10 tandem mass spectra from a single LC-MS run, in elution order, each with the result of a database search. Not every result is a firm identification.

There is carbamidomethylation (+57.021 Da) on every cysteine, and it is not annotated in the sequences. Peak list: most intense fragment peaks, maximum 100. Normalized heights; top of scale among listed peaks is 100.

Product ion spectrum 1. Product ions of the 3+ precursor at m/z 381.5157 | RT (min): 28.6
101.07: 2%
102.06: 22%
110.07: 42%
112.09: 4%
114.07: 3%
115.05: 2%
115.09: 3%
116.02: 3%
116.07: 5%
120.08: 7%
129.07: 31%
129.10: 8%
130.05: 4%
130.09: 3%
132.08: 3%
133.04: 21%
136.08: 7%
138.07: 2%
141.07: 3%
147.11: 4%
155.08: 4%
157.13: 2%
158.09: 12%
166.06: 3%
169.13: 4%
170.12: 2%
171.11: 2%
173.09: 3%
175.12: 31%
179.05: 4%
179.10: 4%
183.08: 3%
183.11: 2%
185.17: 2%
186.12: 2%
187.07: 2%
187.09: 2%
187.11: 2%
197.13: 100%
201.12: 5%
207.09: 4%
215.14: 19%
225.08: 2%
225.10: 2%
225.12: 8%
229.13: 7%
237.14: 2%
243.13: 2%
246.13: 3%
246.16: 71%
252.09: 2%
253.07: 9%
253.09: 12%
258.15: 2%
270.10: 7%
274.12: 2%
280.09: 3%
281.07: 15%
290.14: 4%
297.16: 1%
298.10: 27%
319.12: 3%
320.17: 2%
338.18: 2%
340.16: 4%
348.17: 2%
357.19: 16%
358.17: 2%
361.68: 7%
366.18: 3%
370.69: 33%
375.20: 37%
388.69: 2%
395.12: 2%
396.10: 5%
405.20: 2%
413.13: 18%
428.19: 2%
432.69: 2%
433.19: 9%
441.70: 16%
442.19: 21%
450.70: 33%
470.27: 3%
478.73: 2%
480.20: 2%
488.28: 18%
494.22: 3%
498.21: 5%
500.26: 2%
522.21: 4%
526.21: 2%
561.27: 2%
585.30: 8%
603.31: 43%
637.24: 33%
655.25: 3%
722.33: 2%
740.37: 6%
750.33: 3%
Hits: {"EICHDLEAR": "99%"}
Theoretical neutral mass: 1141.5186 Da
Share of listed intensity explained: 64%
Stretches of unproven order: E1-I2
Fragment annotation: 175.12 = y1, 246.16 = y2, 375.20 = y3, 488.28 = y4, 603.31 = y5, 740.37 = y6, 370.69 = y6++, 450.70 = y7++, 243.13 = b2, 655.25 = b5, 158.09 = y1-NH3, 229.13 = y2-NH3, 357.19 = y3-H2O, 179.10 = y3-H2O++, 470.27 = y4-H2O, 585.30 = y5-H2O, 361.68 = y6-H2O++, 441.70 = y7-H2O++, 442.19 = y7-NH3++, 225.12 = b2-H2O, 522.21 = b4-H2O, 637.24 = b5-H2O, 319.12 = b5-H2O++, 750.33 = b6-H2O, 102.06 = a1, 215.14 = a2, 225.10 = int(HD-CO), 253.09 = int(HD), 270.10 = int(CH-CO), 298.10 = int(CH), 366.18 = int(HDL), 413.13 = int(CHD), 526.21 = int(ICHD), 110.07 = immonium H, 112.09 = immonium R-NH3, 133.04 = immonium C(cam)

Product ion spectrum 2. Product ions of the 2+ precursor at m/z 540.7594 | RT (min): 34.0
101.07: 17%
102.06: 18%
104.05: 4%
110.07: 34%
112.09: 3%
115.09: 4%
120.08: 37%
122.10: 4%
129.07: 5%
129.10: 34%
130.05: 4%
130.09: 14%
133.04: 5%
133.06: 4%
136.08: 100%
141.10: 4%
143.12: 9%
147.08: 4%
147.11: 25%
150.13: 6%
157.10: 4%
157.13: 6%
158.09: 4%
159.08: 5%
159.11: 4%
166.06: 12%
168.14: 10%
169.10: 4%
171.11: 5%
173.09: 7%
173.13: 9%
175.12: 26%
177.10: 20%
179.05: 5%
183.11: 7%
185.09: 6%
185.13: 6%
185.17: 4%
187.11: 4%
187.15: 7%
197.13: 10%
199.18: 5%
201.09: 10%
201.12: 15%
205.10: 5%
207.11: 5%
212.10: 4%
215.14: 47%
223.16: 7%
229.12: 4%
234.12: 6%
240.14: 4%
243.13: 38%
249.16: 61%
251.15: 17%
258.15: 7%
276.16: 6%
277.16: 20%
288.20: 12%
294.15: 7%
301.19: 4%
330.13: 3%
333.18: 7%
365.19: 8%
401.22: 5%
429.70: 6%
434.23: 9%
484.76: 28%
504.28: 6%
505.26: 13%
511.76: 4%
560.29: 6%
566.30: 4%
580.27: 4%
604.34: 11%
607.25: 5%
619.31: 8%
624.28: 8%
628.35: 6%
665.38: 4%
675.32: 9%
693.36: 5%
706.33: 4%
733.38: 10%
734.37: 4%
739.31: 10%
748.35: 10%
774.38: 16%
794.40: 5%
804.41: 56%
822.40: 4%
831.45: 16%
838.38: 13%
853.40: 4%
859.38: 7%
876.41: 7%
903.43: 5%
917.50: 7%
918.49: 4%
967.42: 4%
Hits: {"LEVN(deam)MQAM(ox)K": "95%"}
Theoretical neutral mass: 1079.4991 Da
Share of listed intensity explained: 25%
Stretches of unproven order: M5-Q6
Fragment annotation: 147.11 = y1, 294.15 = y2, 365.19 = y3, 624.28 = y5, 739.31 = y6, 838.38 = y7, 967.42 = y8, 243.13 = b2, 129.10 = y1-H2O, 130.09 = y1-NH3, 301.19 = y3-CH4SO, 560.29 = y5-CH4SO, 607.25 = y5-NH3, 675.32 = y6-CH4SO, 774.38 = y7-CH4SO, 215.14 = a2, 101.07 = immonium Q, 102.06 = immonium E, 104.05 = immonium M

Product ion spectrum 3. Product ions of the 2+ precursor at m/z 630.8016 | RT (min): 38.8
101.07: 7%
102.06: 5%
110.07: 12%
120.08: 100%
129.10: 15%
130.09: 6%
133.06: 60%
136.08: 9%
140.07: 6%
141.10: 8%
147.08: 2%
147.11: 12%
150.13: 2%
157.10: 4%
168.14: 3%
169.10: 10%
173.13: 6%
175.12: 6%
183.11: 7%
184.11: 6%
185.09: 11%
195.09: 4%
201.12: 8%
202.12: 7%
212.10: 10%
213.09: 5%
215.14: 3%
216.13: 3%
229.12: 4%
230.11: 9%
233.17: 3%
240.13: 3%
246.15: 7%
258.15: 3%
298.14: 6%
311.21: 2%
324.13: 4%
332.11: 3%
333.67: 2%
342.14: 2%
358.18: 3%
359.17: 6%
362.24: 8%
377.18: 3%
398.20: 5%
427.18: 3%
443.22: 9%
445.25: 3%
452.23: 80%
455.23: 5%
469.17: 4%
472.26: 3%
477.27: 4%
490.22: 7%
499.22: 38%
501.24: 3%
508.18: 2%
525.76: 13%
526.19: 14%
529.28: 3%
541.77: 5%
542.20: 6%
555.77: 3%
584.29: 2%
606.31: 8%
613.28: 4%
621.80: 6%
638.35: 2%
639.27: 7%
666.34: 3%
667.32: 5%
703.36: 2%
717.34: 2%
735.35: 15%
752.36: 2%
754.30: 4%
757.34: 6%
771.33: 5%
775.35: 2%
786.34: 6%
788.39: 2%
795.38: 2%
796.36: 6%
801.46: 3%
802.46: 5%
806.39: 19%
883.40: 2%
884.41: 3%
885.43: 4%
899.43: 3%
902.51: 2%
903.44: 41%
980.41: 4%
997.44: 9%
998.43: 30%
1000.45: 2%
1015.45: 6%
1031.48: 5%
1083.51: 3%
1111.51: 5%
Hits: {"QTFIGHESDIN": "99%"}
Theoretical neutral mass: 1259.5782 Da
Share of listed intensity explained: 46%
Stretches of unproven order: Q1-T2, G5-D9
Fragment annotation: 133.06 = y1, 246.15 = y2, 771.33 = y7, 884.41 = y8, 1031.48 = y9, 230.11 = b2, 377.18 = b3, 1015.45 = b9, 229.12 = y2-NH3, 754.30 = y7-NH3, 212.10 = b2-H2O, 213.09 = b2-NH3, 359.17 = b3-H2O, 472.26 = b4-H2O, 529.28 = b5-H2O, 666.34 = b6-H2O, 667.32 = b6-NH3, 333.67 = b6-H2O++, 795.38 = b7-H2O, 796.36 = b7-NH3, 398.20 = b7-H2O++, 883.40 = b8-NH3, 997.44 = b9-H2O, 998.43 = b9-NH3, 499.22 = b9-H2O++, 1111.51 = b10-NH3, 555.77 = b10-H2O++, 101.07 = a1, 202.12 = a2, 621.80 = precursor-H2O++, 195.09 = int(GH), 324.13 = int(GHE), 332.11 = int(ESD), 469.17 = int(HESD), 102.06 = immonium E, 110.07 = immonium H, 120.08 = immonium F

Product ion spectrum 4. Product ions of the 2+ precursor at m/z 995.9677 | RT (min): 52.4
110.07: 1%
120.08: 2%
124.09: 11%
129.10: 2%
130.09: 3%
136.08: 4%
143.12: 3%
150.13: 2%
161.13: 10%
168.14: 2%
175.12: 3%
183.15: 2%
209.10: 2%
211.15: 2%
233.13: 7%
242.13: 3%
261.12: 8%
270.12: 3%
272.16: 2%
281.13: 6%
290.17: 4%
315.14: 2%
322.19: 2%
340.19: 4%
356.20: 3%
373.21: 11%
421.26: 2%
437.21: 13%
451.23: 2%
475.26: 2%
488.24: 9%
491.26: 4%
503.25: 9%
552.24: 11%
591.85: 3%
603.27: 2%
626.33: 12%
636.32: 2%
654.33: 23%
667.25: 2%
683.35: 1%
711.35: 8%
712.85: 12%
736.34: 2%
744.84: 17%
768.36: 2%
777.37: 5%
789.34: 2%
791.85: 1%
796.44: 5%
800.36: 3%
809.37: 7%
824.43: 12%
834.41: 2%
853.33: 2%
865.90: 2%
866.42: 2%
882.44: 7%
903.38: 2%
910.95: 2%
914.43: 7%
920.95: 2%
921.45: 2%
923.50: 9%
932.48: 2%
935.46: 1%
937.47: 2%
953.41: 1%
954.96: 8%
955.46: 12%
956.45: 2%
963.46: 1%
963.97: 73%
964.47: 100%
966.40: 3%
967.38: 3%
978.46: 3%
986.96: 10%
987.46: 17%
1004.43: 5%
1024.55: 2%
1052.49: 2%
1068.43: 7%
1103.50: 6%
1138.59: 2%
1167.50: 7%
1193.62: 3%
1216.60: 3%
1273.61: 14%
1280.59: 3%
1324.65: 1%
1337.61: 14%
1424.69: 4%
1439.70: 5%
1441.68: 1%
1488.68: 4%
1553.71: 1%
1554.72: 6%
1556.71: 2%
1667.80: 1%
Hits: {"YPIEHGIITNWDDM(ox)E(me)K": "70%", "YPIEHGIITNWDDM(ox)EK(me)": "20%"}
Same sequence; the site is what is uncertain.
Fragment annotation (best match): 290.17 = y2, 437.21 = y3, 552.24 = y4, 667.25 = y5, 853.33 = y6, 967.38 = y7, 1068.43 = y8, 1488.68 = y12, 744.84 = y12++, 809.37 = y13++, 865.90 = y14++, 914.43 = y15++, 261.12 = b2, 503.25 = b4, 923.50 = b8, 1024.55 = b9, 1138.59 = b10, 1439.70 = b12, 1554.72 = b13, 129.10 = y1-H2O, 130.09 = y1-NH3, 272.16 = y2-H2O, 373.21 = y3-CH4SO, 488.24 = y4-CH4SO, 603.27 = y5-CH4SO, 789.34 = y6-CH4SO, 1004.43 = y8-CH4SO, 1424.69 = y12-CH4SO, 712.85 = y12-CH4SO++, 736.34 = y12-NH3++, 777.37 = y13-CH4SO++, 800.36 = y13-H2O++, 882.44 = y15-CH4SO++, 356.20 = b3-H2O, 654.33 = b11-NH3++, 711.35 = b12-H2O++, 233.13 = a2, 475.26 = a4, 963.97 = precursor-CH4SO++, 986.96 = precursor-H2O++, 987.46 = precursor-NH3++, 340.19 = int(PIE), 421.26 = int(HGII), 110.07 = immonium H, 136.08 = immonium Y, 964.47 = precursor-CH4SO++ M+1

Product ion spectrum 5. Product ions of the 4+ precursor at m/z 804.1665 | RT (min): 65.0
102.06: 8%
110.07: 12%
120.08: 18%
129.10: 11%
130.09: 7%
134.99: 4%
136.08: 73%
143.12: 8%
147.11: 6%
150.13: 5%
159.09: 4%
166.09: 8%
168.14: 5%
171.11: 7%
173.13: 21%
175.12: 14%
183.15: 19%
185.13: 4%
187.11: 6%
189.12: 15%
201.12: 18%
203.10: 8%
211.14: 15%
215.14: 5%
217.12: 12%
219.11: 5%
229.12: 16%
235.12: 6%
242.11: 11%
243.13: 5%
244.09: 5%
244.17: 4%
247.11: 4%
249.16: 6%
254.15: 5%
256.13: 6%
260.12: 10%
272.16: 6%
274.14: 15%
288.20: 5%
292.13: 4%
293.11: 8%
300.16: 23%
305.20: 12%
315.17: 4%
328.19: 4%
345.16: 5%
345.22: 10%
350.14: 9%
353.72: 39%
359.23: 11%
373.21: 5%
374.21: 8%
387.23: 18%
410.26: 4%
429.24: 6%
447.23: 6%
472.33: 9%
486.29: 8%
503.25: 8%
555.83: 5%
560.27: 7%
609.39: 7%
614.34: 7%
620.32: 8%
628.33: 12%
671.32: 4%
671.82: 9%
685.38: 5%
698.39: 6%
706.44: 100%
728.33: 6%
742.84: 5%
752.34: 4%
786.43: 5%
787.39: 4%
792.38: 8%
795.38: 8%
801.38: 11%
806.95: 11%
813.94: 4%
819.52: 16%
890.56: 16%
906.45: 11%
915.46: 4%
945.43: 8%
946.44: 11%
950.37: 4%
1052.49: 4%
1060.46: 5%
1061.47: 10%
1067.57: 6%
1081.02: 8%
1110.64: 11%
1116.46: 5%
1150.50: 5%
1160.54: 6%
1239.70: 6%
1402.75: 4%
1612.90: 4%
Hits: no confident match

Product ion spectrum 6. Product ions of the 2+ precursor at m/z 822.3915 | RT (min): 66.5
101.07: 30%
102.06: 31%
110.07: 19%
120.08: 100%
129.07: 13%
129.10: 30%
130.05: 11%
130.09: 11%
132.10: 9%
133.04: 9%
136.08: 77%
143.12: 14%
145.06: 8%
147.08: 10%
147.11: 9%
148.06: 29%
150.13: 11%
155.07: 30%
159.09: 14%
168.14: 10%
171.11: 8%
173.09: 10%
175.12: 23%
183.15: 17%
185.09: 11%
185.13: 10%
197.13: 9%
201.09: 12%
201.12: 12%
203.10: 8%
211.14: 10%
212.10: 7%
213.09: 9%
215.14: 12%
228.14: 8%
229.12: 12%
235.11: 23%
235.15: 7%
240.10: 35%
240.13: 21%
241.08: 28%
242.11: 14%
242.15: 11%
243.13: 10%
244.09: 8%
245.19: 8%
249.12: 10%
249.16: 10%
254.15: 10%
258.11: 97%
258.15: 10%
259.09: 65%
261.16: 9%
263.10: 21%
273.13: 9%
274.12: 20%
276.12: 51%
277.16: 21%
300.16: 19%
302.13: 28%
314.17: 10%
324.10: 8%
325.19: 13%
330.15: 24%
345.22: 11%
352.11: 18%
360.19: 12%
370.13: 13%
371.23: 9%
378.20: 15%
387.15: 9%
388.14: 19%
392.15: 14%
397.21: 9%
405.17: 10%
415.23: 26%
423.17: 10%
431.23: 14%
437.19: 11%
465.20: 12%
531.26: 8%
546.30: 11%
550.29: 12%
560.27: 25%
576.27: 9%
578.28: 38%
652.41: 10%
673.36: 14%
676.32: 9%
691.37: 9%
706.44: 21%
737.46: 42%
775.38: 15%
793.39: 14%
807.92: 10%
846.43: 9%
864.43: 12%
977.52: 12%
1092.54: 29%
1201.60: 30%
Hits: {"EKLCYVALDFEQE": "99%"}
Theoretical neutral mass: 1642.7549 Da
Share of listed intensity explained: 41%
Stretches of unproven order: E1-K2, Y5-V6, F10-E11
Fragment annotation: 148.06 = y1, 276.12 = y2, 258.15 = b2, 371.23 = b3, 531.26 = b4, 793.39 = b6, 397.21 = b6++, 864.43 = b7, 977.52 = b8, 1092.54 = b9, 130.05 = y1-H2O, 258.11 = y2-H2O, 259.09 = y2-NH3, 387.15 = y3-H2O, 388.14 = y3-NH3, 240.13 = b2-H2O, 676.32 = b5-H2O, 775.38 = b6-H2O, 846.43 = b7-H2O, 102.06 = a1, 300.16 = int(ALD), 392.15 = int(DFE), 423.17 = int(CYV), 437.19 = int(LCY), 101.07 = immonium Q, 120.08 = immonium F, 133.04 = immonium C(cam), 136.08 = immonium Y

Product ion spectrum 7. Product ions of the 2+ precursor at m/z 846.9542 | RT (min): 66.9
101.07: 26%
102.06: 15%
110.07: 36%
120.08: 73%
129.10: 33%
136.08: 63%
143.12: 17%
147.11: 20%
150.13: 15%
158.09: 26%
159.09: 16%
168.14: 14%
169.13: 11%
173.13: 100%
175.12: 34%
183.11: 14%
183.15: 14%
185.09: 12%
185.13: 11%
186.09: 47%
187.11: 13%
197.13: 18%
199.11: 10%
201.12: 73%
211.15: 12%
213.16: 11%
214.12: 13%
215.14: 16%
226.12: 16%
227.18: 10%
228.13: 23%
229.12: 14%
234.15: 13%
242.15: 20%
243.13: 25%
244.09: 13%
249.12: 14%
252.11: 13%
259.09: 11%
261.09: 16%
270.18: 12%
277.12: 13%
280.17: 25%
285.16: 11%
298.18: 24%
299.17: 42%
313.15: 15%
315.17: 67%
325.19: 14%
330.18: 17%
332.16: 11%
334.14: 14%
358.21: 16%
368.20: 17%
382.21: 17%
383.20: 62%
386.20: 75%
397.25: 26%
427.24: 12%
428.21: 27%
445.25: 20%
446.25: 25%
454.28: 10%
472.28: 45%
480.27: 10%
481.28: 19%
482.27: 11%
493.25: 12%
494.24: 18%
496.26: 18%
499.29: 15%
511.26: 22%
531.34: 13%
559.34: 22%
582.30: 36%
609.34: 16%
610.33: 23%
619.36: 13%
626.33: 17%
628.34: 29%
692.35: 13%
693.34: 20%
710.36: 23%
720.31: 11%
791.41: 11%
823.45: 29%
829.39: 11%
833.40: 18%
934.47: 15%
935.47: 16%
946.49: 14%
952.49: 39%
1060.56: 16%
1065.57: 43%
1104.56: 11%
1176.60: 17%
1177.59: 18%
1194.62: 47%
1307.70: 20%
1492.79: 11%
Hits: {"TVNALEIELQAQHNL": "99%"}
Theoretical neutral mass: 1691.8842 Da
Share of listed intensity explained: 56%
Stretches of unproven order: T1-V2, H13-L15
Fragment annotation: 383.20 = y3, 511.26 = y4, 582.30 = y5, 710.36 = y6, 823.45 = y7, 952.49 = y8, 1065.57 = y9, 1194.62 = y10, 1307.70 = y11, 1492.79 = y13, 201.12 = b2, 315.17 = b3, 386.20 = b4, 499.29 = b5, 628.34 = b6, 228.13 = y2-H2O, 229.12 = y2-NH3, 493.25 = y4-H2O, 494.24 = y4-NH3, 693.34 = y6-NH3, 934.47 = y8-H2O, 935.47 = y8-NH3, 1176.60 = y10-H2O, 1177.59 = y10-NH3, 183.11 = b2-H2O, 368.20 = b4-H2O, 481.28 = b5-H2O, 610.33 = b6-H2O, 173.13 = a2, 358.21 = a4, 158.09 = int(NA-CO), 185.13 = int(AL), 186.09 = int(NA), 214.12 = int(VN), 215.14 = int(LE-CO), 242.15 = int(LQ), 243.13 = int(LE), 252.11 = int(HN), 285.16 = int(VNA), 299.17 = int(NAL), 428.21 = int(NALE), 101.07 = immonium Q, 102.06 = immonium E, 110.07 = immonium H

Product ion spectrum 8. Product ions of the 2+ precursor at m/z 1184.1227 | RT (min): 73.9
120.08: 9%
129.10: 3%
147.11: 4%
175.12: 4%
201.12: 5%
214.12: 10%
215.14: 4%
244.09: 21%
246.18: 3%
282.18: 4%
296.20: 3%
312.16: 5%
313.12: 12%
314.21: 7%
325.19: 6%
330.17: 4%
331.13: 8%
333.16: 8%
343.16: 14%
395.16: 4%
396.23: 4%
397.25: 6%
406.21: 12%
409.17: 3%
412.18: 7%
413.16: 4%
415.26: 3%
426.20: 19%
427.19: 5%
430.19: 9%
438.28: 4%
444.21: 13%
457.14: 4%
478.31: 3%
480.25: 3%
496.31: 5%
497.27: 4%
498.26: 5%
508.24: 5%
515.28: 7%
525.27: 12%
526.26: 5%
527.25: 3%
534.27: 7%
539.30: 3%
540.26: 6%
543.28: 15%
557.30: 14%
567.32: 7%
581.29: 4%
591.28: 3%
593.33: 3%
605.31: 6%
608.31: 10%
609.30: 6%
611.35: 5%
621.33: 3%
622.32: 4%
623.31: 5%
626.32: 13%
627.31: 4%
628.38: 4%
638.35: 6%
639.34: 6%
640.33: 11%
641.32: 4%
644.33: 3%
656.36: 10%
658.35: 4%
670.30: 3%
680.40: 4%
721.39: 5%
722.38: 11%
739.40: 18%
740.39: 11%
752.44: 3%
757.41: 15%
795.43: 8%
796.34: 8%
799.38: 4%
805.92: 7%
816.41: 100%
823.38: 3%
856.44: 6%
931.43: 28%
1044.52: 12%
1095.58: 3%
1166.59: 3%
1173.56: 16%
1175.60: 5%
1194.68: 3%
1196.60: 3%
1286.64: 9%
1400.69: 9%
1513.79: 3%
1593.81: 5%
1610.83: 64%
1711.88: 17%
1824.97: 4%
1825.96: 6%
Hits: {"VNESLLTPLNLEIDPNAQCVK": "99%"}
Theoretical neutral mass: 2366.2152 Da
Share of listed intensity explained: 68%
Stretches of unproven order: V1-N2, P8-L9, P15-N16
Fragment annotation: 147.11 = y1, 246.18 = y2, 406.21 = y3, 534.27 = y4, 605.31 = y5, 816.41 = y7, 931.43 = y8, 1044.52 = y9, 1173.56 = y10, 1286.64 = y11, 1400.69 = y12, 1610.83 = y14, 805.92 = y14++, 1711.88 = y15, 856.44 = y15++, 1824.97 = y16, 214.12 = b2, 343.16 = b3, 430.19 = b4, 543.28 = b5, 656.36 = b6, 757.41 = b7, 1194.68 = b11, 129.10 = y1-H2O, 799.38 = y7-NH3, 1593.81 = y14-NH3, 412.18 = b4-H2O, 525.27 = b5-H2O, 526.26 = b5-NH3, 638.35 = b6-H2O, 639.34 = b6-NH3, 739.40 = b7-H2O, 515.28 = a5, 1175.60 = precursor-NH3++, 201.12 = int(SL), 215.14 = int(LT), 244.09 = int(NE), 296.20 = int(SLL-H2O), 312.16 = int(ESL-H2O), 313.12 = int(NES-H2O), 314.21 = int(SLL), 325.19 = int(PLN), 330.17 = int(ESL), 331.13 = int(NES), 415.26 = int(SLLT), 438.28 = int(PLNL), 444.21 = int(NESL), 567.32 = int(PLNLE), 670.30 = int(PNAQCV), 680.40 = int(PLNLEI), 1825.96 = y16 M+1

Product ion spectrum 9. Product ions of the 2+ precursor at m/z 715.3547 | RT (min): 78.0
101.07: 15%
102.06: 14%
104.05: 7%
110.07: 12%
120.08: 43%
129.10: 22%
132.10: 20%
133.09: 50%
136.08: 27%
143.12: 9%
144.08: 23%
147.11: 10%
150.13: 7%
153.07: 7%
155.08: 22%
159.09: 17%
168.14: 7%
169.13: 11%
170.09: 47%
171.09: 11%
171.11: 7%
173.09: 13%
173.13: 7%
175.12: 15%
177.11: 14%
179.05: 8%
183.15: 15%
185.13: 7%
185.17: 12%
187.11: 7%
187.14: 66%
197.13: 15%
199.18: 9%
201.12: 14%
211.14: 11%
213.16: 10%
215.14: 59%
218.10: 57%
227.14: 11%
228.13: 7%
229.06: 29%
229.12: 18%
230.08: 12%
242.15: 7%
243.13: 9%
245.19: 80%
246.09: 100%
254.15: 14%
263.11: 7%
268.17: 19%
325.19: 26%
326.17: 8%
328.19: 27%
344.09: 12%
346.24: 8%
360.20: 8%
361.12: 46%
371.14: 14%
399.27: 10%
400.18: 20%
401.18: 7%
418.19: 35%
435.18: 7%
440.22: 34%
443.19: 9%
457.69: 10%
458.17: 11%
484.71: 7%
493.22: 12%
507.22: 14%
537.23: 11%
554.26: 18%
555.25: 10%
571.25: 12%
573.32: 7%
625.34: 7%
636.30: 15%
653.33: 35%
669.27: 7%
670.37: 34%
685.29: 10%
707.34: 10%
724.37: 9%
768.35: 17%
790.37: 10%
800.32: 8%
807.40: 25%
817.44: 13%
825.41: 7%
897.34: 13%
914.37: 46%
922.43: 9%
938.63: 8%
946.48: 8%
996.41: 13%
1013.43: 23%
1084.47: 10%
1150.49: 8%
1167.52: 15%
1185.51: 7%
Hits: {"NMDPLNDNVATLL": "99%"}
Theoretical neutral mass: 1428.6919 Da
Share of listed intensity explained: 38%
Stretches of unproven order: N1-M2
Fragment annotation: 132.10 = y1, 245.19 = y2, 346.24 = y3, 246.09 = b2, 361.12 = b3, 458.17 = b4, 571.25 = b5, 685.29 = b6, 800.32 = b7, 914.37 = b8, 1013.43 = b9, 1084.47 = b10, 1185.51 = b11, 399.27 = y4-H2O, 229.06 = b2-NH3, 344.09 = b3-NH3, 897.34 = b8-NH3, 996.41 = b9-NH3, 1167.52 = b11-H2O, 218.10 = a2, 325.19 = int(PLN), 326.17 = int(DPL), 400.18 = int(DNVA), 440.22 = int(DPLN), 443.19 = int(NDNV), 554.26 = int(PLNDN), 653.33 = int(PLNDNV), 104.05 = immonium M

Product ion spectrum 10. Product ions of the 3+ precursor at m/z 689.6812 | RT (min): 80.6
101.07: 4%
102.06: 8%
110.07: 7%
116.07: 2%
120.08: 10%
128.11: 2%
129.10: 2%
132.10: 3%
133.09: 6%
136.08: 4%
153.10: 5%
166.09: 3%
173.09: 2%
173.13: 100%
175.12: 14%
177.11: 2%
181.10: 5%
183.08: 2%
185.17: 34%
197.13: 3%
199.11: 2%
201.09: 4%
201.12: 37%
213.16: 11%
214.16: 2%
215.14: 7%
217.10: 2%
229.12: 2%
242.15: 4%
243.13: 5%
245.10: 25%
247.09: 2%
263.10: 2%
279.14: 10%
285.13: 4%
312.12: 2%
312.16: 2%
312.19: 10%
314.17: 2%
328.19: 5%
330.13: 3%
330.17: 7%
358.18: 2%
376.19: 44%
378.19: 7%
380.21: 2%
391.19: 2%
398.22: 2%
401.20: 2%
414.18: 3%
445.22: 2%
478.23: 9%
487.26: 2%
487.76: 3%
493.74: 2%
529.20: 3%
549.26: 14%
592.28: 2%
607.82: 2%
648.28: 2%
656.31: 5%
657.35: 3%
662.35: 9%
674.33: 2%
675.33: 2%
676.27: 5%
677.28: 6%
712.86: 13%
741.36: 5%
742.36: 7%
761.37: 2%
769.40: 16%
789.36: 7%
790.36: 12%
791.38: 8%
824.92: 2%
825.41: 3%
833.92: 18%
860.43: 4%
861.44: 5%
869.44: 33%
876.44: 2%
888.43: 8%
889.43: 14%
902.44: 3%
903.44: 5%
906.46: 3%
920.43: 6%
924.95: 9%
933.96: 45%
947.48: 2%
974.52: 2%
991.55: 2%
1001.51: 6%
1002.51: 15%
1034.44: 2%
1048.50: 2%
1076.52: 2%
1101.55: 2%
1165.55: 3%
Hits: none found

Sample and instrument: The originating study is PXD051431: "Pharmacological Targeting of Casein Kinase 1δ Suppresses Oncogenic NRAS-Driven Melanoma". The sample was obtained from Homo sapiens. Peptides were generated by digestion with trypsin. The measurements used Q Exactive as the mass spectrometer and HCD for fragmentation.